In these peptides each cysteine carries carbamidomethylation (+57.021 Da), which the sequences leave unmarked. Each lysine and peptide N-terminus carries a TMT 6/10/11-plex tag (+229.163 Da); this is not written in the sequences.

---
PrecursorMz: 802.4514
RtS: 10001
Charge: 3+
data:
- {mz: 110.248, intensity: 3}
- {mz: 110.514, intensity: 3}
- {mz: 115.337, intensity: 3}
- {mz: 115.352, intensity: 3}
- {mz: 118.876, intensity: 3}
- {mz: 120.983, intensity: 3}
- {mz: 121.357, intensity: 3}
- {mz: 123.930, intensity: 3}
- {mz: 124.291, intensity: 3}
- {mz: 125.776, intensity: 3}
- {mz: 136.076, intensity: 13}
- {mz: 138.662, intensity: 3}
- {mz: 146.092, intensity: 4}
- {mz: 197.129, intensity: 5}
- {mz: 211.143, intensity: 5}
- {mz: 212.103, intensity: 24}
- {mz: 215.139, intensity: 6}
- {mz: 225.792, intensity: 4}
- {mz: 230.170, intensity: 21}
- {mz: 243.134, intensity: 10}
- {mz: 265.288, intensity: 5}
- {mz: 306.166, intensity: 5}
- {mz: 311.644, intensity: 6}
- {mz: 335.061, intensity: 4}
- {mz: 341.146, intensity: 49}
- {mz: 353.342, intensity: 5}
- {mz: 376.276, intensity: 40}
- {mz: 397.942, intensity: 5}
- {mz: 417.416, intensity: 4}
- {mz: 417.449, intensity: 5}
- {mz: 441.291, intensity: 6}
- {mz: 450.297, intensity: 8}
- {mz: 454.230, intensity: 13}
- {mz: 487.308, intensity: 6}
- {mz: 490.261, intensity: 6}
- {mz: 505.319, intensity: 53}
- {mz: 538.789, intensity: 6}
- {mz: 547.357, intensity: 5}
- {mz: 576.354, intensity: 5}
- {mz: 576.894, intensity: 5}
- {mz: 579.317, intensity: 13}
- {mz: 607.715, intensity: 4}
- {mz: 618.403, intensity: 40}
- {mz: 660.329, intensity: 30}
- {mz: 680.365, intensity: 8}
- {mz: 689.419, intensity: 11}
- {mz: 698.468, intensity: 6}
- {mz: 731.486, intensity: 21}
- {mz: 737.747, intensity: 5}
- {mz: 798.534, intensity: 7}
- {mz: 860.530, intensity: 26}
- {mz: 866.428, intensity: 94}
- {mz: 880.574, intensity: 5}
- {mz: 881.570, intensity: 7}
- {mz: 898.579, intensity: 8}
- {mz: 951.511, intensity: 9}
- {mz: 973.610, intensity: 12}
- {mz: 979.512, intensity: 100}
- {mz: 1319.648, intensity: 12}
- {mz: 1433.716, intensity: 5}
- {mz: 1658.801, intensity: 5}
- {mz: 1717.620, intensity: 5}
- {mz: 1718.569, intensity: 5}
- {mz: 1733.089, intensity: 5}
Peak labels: 211.14 = internal LP, 212.10 = internal PN, 215.14 = internal EL-CO, 230.17 = intact tag, 243.13 = internal EL, 341.15 = internal PNE, 376.28 = y1, 454.23 = internal LPNE, 487.31 = y6^2, 505.32 = y2, 579.32 = b3, 618.40 = y3, 680.37 = b4, 731.49 = y4, 860.53 = y5, 866.43 = b6, 951.51 = a7, 973.61 = y6, 979.51 = b7, 1319.65 = b10
Candidate sequences:
1. AFMTADLPNELIELLEK	confident, 99%
Mods: only the fixed ones
Molecular formula: C104[13C]8H183N21[15N]2O32S
Error: -0.2 ppm
Matched intensity: 69%
Measured neutral mass: 2404.332 Da

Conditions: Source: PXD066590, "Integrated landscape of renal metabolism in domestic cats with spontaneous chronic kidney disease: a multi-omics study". Biological source: Felis catus. Recorded for this sample: material: kidney medulla. Protease used: trypsin. Instrument for these spectra: Orbitrap Fusion Lumos.